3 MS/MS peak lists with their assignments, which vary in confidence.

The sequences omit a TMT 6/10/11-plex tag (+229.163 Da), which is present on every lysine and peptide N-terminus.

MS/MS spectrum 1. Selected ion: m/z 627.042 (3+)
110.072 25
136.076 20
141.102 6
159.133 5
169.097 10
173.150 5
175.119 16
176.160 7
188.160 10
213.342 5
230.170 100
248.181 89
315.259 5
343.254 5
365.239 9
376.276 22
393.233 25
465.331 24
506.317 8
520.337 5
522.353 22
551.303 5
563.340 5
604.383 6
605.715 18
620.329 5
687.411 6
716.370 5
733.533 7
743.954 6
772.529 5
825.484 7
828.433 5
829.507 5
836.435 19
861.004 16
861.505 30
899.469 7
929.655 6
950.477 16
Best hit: YLGGTDNPVKK
P(correct): 95%
Annotation: 376.276 [y1], 733.533 [y2], 929.655 [y4], 465.331 [y4^2], 522.353 [y5^2], 687.411 [y9^2], 743.954 [y10^2], 393.233 [b1], 506.317 [b2], 563.340 [b3], 836.435 [b6], 950.477 [b7], 365.239 [a1], 136.076 [imm(Y)], 230.170 [whole tag]

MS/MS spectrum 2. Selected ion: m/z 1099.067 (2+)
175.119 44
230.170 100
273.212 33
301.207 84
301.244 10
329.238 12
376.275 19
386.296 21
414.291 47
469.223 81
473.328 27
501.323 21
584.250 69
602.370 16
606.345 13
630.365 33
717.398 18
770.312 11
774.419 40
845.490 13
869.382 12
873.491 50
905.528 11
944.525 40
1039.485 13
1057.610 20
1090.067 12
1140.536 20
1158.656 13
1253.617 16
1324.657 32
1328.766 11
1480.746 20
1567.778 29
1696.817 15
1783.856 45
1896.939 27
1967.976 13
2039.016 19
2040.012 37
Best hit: AISESGVALTAVVADDYMR
P(correct): 99%
Annotation: 175.119 [y1], 469.223 [y3], 584.250 [y4], 770.312 [y6], 869.382 [y7], 1039.485 [y9], 1140.536 [y10], 1253.617 [y11], 1324.657 [y12], 1480.746 [y14], 1567.778 [y15], 1696.817 [y16], 1783.856 [y17], 1896.939 [y18], 301.207 [b1], 414.291 [b2], 501.323 [b3], 630.365 [b4], 717.398 [b5], 774.419 [b6], 873.491 [b7], 944.525 [b8], 1057.610 [b9], 1158.656 [b10], 1328.766 [b12], 273.212 [a1], 386.296 [a2], 473.328 [a3], 602.370 [a4], 845.490 [a7], 1090.067 [p-H2O^2], 230.170 [whole tag]

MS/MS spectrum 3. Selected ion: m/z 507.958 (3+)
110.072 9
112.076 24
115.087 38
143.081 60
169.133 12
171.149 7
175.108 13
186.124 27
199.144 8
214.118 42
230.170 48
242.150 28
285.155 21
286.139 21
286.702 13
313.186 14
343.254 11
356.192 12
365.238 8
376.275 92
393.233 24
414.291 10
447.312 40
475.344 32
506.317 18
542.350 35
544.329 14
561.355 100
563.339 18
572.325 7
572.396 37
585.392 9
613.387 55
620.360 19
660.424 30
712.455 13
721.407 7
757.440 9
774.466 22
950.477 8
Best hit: YLGGTNDPVK
P(correct): 50%
Also possible: YLGGTDNPVK 35%
The fragments do not clearly separate these candidates.
Annotation for the first candidate: 376.275 [y1], 475.344 [y2], 572.396 [y3], 286.702 [y3^2], 393.233 [b1], 506.317 [b2], 563.339 [b3], 620.360 [b4], 721.407 [b5], 950.477 [b7], 365.238 [a1], 230.170 [whole tag]

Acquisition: organism=Equus caballus. Snap-frozen gluteal muscle in RIPA buffer; FASP trypsin digest; C18 desalting; TMT10 labelling, pooled; OFFGEL fractionation into 12 fractions; EASY-nLC 1200 C18 nano-LC; Q Exactive HF-X, top 20 HCD. Cleavage enzyme: trypsin.